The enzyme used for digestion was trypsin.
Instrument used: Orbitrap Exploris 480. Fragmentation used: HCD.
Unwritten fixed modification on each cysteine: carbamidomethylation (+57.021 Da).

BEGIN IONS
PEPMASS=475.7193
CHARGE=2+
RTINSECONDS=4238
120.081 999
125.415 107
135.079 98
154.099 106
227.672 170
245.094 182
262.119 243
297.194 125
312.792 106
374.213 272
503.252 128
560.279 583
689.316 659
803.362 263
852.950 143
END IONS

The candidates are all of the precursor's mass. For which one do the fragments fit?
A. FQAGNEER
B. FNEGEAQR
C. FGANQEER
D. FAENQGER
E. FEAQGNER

Option B.

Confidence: high
Explained peaks: 120.081 (immonium F), 245.094 (b2-NH3), 262.119 (b2), 374.213 (y3), 503.252 (y4), 560.279 (y5), 689.316 (y6), 803.362 (y7)